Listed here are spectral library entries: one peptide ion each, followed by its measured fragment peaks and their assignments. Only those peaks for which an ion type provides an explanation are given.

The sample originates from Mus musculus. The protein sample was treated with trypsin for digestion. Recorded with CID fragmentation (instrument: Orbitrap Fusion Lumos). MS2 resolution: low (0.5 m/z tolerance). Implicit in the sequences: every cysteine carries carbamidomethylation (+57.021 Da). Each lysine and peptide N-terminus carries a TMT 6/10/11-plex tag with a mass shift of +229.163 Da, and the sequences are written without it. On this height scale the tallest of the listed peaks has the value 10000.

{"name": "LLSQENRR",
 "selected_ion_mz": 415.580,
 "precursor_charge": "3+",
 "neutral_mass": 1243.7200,
 "peaks": [[175.10, 2909, "y1"], [223.12, 10000, "y3++"], [315.21, 497, "a1"], [343.25, 2929, "b1"], [395.54, 1367, "y6++"], [409.76, 7076, "prec-H2O+++"], [428.20, 1693, "y3-NH3"], [445.18, 613, "y3"], [451.90, 1510, "y7++"], [456.34, 4795, "b2"], [457.35, 617, "b2 iso1"], [525.38, 1217, "b3-H2O"], [535.87, 4070, "b7++"], [574.39, 599, "y4"], [671.30, 1255, "b4"], [800.43, 4257, "b5"], [801.41, 1109, "b5 iso1"]]}
Certainty: 99%